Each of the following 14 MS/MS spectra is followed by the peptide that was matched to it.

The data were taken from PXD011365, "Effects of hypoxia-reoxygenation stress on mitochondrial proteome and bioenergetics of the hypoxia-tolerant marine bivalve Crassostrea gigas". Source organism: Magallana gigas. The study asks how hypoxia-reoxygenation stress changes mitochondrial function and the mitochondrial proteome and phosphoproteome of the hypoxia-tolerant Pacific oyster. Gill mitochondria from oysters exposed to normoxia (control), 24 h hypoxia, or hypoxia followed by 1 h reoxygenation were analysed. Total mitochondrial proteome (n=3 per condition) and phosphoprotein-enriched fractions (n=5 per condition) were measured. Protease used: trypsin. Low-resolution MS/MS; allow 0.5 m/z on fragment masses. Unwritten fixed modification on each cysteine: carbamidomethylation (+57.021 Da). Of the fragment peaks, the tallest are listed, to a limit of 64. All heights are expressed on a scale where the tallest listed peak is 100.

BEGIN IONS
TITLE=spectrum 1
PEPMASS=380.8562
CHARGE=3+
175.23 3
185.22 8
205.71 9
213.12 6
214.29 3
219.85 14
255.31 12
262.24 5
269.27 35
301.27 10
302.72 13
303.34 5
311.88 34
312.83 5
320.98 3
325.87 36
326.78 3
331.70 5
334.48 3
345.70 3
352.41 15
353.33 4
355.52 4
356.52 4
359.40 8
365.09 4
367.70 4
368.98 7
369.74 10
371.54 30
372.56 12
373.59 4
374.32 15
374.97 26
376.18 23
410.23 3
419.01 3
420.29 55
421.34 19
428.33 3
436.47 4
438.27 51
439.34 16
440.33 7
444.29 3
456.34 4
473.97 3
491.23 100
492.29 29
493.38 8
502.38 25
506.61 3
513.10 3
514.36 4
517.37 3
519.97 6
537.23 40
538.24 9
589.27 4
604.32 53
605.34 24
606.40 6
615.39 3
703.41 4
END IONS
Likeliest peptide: HYHVLDNSR 0.99
Formula: C49H73N17O15 | Calculated mass: 1139.5472 Da
Assigned peaks: y1 +R = 175.23, y2 +S = 262.24, y3 +N = 376.18, y4 +D = 491.23, y5 +L = 604.32, y5 2+ = 302.72, y6 +V = 703.41, y6 2+ = 352.41, y8 2+ +YH = 502.38, b2 +HY = 301.27, b3 +H = 438.27, b3 2+ = 219.85, b4 +V = 537.23, b4 2+ = 269.27, b5 2+ +L = 325.87, b6-H2O 2+ = 374.32, a3 = 410.23, prec-H2O 3+ = 374.97, b3 M+1 = 439.34, y4 M+1 = 492.29, b4 M+1 = 538.24, y5 M+1 = 605.34

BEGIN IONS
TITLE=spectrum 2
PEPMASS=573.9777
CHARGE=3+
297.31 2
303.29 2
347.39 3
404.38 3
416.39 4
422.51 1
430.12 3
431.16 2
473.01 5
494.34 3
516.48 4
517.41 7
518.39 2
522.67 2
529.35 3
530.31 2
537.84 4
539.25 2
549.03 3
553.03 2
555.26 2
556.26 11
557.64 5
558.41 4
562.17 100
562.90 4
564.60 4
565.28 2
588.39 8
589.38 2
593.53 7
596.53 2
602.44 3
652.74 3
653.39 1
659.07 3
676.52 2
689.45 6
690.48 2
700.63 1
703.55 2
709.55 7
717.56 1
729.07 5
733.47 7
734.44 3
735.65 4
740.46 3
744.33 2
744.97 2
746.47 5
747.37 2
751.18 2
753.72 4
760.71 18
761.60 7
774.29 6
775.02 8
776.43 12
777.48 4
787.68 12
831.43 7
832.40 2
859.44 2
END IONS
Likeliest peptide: LTEMINELSTALTGVK 0.90
Formula: C74H130N18O26S | Calculated mass: 1718.9124 Da
Assigned peaks: y3 +GVK = 303.29, y4 +T = 404.38, y5 +L = 517.41, y7 +TA = 689.45, y8 +S = 776.43, b7 = 831.43, b15 2+ = 787.68, y6 or b5 = 588.39, y5 M+1 = 518.39, y7 M+1 = 690.48, y8 M+1 = 777.48, b7 M+1 = 832.40

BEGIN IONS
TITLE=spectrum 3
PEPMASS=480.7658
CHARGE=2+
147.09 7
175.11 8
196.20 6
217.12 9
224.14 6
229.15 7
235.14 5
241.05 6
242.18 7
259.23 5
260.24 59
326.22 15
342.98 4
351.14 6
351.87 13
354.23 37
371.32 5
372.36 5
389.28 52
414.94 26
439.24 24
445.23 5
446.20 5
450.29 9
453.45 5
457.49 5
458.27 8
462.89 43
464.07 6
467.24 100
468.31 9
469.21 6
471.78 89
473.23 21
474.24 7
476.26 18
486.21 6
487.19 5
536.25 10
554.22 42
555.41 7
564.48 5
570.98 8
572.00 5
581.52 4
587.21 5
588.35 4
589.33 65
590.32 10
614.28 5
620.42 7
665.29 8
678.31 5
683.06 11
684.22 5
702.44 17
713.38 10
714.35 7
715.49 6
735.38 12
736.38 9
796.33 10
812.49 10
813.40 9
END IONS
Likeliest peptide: EEILSELK 0.99
Formula: C42H73N9O16 | Calculated mass: 959.5175 Da
Assigned peaks: y1 +K = 147.09, y2 +L = 260.24, y3 +E = 389.28, y4 +S = 476.26, y5 +L = 589.33, y6 +I = 702.44, y6 2+ = 351.87, b2 +EE = 259.23, y2-H2O = 242.18, y3-H2O = 371.32, y4-H2O = 458.27, b2-H2O = 241.05, b3-H2O = 354.23, b4-H2O = 467.24, b5-H2O = 554.22, b7-H2O = 796.33, prec-H2O 2+ = 471.78, b4-H2O M+1 = 468.31, b5-H2O M+1 = 555.41, y5 M+1 = 590.32

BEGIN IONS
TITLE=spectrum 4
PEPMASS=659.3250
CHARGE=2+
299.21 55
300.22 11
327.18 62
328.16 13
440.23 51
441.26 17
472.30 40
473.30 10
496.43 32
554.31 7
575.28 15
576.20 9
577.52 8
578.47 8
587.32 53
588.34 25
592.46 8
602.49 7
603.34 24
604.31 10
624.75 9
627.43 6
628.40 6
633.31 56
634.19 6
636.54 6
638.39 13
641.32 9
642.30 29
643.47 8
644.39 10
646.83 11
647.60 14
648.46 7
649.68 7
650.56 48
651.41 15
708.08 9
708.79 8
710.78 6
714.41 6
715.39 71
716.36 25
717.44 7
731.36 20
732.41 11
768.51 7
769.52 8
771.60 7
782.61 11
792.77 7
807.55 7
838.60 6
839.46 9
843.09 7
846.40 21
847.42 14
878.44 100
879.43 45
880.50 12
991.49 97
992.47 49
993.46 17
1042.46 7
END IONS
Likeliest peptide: YYLYQDPVTR 0.99
Formula: C62H88N14O18 | Calculated mass: 1316.6401 Da
Assigned peaks: y4 = 472.30, y5 +D = 587.32, y6 +Q = 715.39, y7 +Y = 878.44, y8 +L = 991.49, y8 2+ = 496.43, b2 +YY = 327.18, b3 +L = 440.23, b4 +Y = 603.34, b5 +Q = 731.36, b6 +D = 846.40, b8 +PV = 1042.46, b5-NH3 = 714.41, a2 = 299.21, a4 = 575.28, prec-H2O 2+ = 650.56, b3 M+1 = 441.26, y4 M+1 = 473.30, y5 M+1 = 588.34, b4 M+1 = 604.31, y6 M+1 = 716.36, b5 M+1 = 732.41, b6 M+1 = 847.42, y7 M+1 = 879.43, y8 M+1 = 992.47

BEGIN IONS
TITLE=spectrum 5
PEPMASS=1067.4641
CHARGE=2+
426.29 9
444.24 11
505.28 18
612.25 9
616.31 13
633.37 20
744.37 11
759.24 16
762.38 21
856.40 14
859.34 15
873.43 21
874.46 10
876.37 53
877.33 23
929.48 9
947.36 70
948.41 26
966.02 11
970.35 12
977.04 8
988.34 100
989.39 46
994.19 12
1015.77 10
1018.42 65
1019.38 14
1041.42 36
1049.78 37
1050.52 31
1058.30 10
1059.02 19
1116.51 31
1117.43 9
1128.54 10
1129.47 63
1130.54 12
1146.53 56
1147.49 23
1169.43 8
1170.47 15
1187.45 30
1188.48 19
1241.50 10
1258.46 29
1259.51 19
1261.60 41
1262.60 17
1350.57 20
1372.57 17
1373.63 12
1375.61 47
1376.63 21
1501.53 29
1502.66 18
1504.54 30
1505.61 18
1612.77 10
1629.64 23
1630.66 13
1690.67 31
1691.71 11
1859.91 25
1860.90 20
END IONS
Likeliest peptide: GKEEGEENDQAANEQTEQK 0.99
Formula: C83H132N26O40 | Calculated mass: 2132.9094 Da
Assigned peaks: y4 = 505.28, y5 +Q = 633.37, y6 +E = 762.38, y7 +N = 876.37, y8 +A = 947.36, y9 +A = 1018.42, y10 +Q = 1146.53, y11 +D = 1261.60, y12 +N = 1375.61, y13 +E = 1504.54, y15 +GE = 1690.67, b4 = 444.24, b7 +GEE = 759.24, b8 +N = 873.43, b9 +D = 988.34, b10 +Q = 1116.51, b11 +A = 1187.45, b12 +A = 1258.46, b13 +N = 1372.57, b14 +E = 1501.53, b15 +Q = 1629.64, y5-NH3 = 616.31, y6-H2O = 744.37, y7-NH3 = 859.34, y8-H2O = 929.48, y10-H2O = 1128.54, y10-NH3 = 1129.47, y17-H2O 2+ = 966.02, b4-H2O = 426.29, b6-H2O = 612.25, b8-NH3 = 856.40, b9-H2O = 970.35, b11-H2O = 1169.43, b11-NH3 = 1170.47, b12-NH3 = 1241.50, prec-H2O 2+ = 1058.30, b8 M+1 = 874.46, y7 M+1 = 877.33, y8 M+1 = 948.41, b9 M+1 = 989.39, y9 M+1 = 1019.38, b10 M+1 = 1117.43, y10-NH3 M+1 = 1130.54, y10 M+1 = 1147.49, b11 M+1 = 1188.48, b12 M+1 = 1259.51, y11 M+1 = 1262.60, b13 M+1 = 1373.63, y12 M+1 = 1376.63, b14 M+1 = 1502.66, y13 M+1 = 1505.61, b15 M+1 = 1630.66, y15 M+1 = 1691.71

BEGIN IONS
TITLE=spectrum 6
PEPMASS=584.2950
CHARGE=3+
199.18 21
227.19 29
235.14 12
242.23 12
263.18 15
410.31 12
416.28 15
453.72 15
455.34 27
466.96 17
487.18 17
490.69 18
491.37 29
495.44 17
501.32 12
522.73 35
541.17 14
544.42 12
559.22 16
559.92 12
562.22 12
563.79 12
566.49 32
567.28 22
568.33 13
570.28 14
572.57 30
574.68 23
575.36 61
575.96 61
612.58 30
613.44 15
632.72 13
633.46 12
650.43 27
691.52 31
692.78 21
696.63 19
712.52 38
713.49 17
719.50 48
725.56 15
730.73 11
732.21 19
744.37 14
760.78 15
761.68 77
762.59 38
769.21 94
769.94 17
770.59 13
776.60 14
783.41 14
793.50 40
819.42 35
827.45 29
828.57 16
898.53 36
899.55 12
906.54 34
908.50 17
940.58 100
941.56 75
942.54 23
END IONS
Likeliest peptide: GTAPCFQGIQFQIQR 0.99
Formula: C77H119N23O22S | Calculated mass: 1749.8621 Da
Assigned peaks: y3 +IQR = 416.28, y4 +Q = 544.42, y5 +F = 691.52, y8 2+ +GIQ = 495.44, y12 2+ = 761.68, b5 = 487.18, b8 2+ or y6 2+ = 410.31, y7 2+ or b9 2+ = 466.96, y6 or b8 = 819.42

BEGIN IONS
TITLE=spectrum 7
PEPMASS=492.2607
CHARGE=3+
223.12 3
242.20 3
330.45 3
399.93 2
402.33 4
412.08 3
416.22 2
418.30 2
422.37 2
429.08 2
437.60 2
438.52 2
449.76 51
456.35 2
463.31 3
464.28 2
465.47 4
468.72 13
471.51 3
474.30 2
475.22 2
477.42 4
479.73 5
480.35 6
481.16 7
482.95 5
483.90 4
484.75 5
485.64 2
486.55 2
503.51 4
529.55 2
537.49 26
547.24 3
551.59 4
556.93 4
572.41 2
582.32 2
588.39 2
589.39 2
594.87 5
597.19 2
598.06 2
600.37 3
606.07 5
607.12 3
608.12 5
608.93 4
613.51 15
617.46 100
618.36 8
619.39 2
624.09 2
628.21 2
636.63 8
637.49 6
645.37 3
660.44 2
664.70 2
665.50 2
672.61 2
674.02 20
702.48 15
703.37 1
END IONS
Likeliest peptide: AGLCDDAIATALKR 0.99
Formula: C61H107N19O21S | Calculated mass: 1473.7610 Da
Assigned peaks: y5 = 588.39, y10 2+ = 537.49, y11 2+ +C = 617.46, y12 2+ +L = 674.02, y12 3+ = 449.76, y13 2+ +G = 702.48, y13 3+ = 468.72, b3 +AGL = 242.20, b4 +C = 402.33

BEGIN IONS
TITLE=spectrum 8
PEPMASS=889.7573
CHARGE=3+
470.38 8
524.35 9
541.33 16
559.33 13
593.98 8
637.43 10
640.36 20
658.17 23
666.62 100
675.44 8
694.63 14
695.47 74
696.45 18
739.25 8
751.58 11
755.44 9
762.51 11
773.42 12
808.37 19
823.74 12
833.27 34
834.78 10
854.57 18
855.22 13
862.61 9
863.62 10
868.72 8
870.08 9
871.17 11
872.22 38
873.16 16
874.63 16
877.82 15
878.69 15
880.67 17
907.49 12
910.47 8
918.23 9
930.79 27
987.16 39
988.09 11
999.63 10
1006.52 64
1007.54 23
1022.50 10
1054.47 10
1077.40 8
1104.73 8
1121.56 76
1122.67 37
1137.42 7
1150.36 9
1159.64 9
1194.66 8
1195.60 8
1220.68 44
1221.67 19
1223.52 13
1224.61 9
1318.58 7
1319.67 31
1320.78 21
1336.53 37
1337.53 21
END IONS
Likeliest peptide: AYCFQYSTEDAPPTEVIPQPVVR 0.90
Formula: C120H179N29O38S | Calculated mass: 2666.2687 Da
Assigned peaks: y4 = 470.38, y6 +PQ = 695.47, y7 +I = 808.37, y8 +V = 907.49, y12 2+ = 666.62, y16 2+ = 874.63, y17 2+ +S = 918.23, y18 2+ +Y = 999.63, b6 = 833.27, b9 +STE = 1150.36, b11 +DA = 1336.53, b17 2+ = 987.16, b11-H2O = 1318.58, y6 M+1 = 696.45, b11 M+1 = 1337.53

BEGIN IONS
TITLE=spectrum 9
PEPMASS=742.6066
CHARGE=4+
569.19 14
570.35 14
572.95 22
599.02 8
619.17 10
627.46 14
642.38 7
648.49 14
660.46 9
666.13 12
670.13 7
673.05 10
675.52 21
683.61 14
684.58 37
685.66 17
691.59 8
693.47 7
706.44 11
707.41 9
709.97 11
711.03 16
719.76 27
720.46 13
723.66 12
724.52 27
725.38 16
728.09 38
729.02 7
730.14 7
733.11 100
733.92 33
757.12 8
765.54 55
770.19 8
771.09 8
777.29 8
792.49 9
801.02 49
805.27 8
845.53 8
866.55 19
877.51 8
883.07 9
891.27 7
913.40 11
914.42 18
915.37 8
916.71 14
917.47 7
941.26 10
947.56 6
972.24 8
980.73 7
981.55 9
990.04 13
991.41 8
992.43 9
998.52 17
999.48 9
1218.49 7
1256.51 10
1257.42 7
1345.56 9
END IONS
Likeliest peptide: KSPPAYGDGVYTMAGQNRPNPFDISER 0.90
Formula: C129H195N37O42S | Calculated mass: 2966.3981 Da
Assigned peaks: y5 = 619.17, y11 2+ = 673.05, y13 2+ +GQ = 765.54, y14 2+ +A = 801.02, y15 2+ +M = 866.55, y17 2+ +YT = 998.52, y17 3+ = 666.13, b13 2+ = 684.58, b14 2+ +A = 719.76, b18 2+ = 947.56, b12-H2O = 1218.49, b13-H2O 2+ = 675.52, b14-H2O 2+ = 711.03

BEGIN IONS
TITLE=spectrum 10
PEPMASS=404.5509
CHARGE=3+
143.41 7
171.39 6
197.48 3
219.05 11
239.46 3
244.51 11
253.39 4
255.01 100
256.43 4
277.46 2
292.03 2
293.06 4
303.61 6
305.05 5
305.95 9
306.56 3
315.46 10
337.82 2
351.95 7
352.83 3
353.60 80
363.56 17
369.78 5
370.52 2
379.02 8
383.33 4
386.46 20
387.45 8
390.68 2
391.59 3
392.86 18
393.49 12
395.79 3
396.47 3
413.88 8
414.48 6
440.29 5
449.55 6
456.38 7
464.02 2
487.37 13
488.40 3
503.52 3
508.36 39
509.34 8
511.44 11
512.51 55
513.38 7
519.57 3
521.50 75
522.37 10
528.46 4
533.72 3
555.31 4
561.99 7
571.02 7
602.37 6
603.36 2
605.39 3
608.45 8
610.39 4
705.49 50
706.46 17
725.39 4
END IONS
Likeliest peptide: AVREPGDTAAPK 0.99
Formula: C51H86N16O18 | Calculated mass: 1210.6306 Da
Assigned peaks: y3 +APK = 315.46, y4 +A = 386.46, y5 +T = 487.37, y6 +D = 602.37, y10 2+ = 521.50, y11 2+ +V = 571.02, b2 +AV = 171.39, b4 +RE = 456.38, b6 +PG = 610.39, b6 2+ = 305.95, b7 2+ +D = 363.56, b8 2+ +T = 413.88, y10-H2O 2+ = 512.51, y2 or y5 2+ = 244.51, y5 M+1 = 488.40, y6 M+1 = 603.36

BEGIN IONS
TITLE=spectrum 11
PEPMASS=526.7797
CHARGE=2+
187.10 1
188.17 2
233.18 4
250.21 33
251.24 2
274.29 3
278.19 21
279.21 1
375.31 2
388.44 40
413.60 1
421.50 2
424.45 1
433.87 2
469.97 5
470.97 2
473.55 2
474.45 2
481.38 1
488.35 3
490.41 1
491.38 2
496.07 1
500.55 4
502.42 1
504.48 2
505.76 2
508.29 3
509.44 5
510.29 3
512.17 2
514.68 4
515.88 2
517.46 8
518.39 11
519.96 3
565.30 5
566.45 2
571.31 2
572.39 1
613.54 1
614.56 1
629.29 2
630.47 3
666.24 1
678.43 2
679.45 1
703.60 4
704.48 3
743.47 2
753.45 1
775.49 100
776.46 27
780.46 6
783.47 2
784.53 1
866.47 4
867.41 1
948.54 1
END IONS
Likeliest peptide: WFSGSLTVR 0.90
Formula: C49H73N13O13 | Calculated mass: 1051.5451 Da
Assigned peaks: y2 +VR = 274.29, y3 +T = 375.31, y4 +L = 488.35, y8 = 866.47, y8 2+ = 433.87, b5 = 565.30, b5 M+1 = 566.45, y8 M+1 = 867.41

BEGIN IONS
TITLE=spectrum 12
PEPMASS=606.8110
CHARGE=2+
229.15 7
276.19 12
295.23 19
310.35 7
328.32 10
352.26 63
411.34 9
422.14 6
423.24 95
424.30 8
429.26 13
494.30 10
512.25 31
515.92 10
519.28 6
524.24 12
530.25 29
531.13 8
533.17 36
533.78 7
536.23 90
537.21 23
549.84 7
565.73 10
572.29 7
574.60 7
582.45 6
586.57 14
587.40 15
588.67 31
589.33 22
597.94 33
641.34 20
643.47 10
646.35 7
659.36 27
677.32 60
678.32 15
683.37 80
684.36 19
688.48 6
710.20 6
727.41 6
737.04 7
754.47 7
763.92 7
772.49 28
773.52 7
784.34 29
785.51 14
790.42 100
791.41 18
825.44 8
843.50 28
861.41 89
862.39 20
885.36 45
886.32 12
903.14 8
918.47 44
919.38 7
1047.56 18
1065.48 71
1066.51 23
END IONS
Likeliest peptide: EVVTTFLAGFE 0.99
Formula: C57H85N11O18 | Calculated mass: 1211.6074 Da
Assigned peaks: y2 +FE = 295.23, y3 +G = 352.26, y4 +A = 423.24, y5 +L = 536.23, y6 +F = 683.37, y7 +T = 784.34, y8 +T = 885.36, b2 +EV = 229.15, b4 +VT = 429.26, b5 +T = 530.25, b6 +F = 677.32, b7 +L = 790.42, b8 +A = 861.41, b9 +G = 918.47, b10 +F = 1065.48, b4-H2O = 411.34, b5-H2O = 512.25, b6-H2O = 659.36, b7-H2O = 772.49, b8-H2O = 843.50, b10-H2O = 1047.56, prec-H2O 2+ = 597.94, y4 M+1 = 424.30, b5 M+1 = 531.13, y5 M+1 = 537.21, b6 M+1 = 678.32, y6 M+1 = 684.36, b7-H2O M+1 = 773.52, y7 M+1 = 785.51, b7 M+1 = 791.41, b8 M+1 = 862.39, y8 M+1 = 886.32, b9 M+1 = 919.38, b10 M+1 = 1066.51

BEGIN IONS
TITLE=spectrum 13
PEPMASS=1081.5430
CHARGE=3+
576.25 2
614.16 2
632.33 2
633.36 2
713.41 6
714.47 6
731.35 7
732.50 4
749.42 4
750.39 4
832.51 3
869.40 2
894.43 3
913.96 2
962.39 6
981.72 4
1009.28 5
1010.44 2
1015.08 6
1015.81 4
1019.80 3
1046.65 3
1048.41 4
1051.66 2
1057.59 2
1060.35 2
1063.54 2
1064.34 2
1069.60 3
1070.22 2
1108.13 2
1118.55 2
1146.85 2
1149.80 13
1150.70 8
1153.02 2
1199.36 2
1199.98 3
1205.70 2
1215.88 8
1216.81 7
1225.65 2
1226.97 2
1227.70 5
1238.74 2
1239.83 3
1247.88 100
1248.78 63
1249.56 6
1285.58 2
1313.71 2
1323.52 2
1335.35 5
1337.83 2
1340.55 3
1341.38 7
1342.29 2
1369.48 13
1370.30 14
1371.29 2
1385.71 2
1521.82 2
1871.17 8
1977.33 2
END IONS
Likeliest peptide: VTTGFGWPVGM[+15.9949]ATLADEVGIDVAAHVAEDLGK 0.90
Formula: C144H224N36O47S | Calculated mass: 3241.5965 Da
Assigned peaks: y6 = 632.33, y13 = 1337.83, y23 2+ = 1149.80, y24 2+ +V = 1199.36, y25 2+ +P = 1247.88, y26 3+ +W = 894.43, y27 2+ +G = 1369.48, y28 3+ +F = 962.39, y30 3+ +TG = 1015.08, b7 = 749.42, y7-H2O = 713.41, y25-H2O 2+ = 1238.74

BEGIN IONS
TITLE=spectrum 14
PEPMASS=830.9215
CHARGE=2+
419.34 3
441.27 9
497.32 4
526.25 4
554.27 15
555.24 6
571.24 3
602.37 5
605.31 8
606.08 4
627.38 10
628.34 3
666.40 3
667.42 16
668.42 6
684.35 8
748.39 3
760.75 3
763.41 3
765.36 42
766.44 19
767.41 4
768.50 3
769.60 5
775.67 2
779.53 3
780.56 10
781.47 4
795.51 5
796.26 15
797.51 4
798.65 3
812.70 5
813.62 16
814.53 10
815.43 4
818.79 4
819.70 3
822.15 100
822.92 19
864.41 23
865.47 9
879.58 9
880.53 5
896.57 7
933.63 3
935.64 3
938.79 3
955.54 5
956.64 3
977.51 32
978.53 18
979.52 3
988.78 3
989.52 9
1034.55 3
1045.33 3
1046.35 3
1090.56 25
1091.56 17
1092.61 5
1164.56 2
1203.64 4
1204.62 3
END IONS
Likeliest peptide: QSNQIILVCGESGAGK 0.99
Formula: C68H117N21O25S | Calculated mass: 1659.8250 Da
Assigned peaks: y5 = 419.34, y7 +GE = 605.31, y8 +C = 765.36, y9 +V = 864.41, y10 +L = 977.51, y11 +I = 1090.56, y12 +I = 1203.64, y12 2+ = 602.37, b5 = 571.24, b6 +I = 684.35, b7 +L = 797.51, b8 +V = 896.57, y8-NH3 = 748.39, b4-NH3 = 441.27, b5-NH3 = 554.27, b6-NH3 = 667.42, b7-H2O = 779.53, b7-NH3 = 780.56, b8-NH3 = 879.58, prec-H2O 2+ = 822.15, b5-NH3 M+1 = 555.24, b6-NH3 M+1 = 668.42, y8 M+1 = 766.44, b7-NH3 M+1 = 781.47, y9 M+1 = 865.47, b8-NH3 M+1 = 880.53, y10 M+1 = 978.53, y11 M+1 = 1091.56, y12 M+1 = 1204.62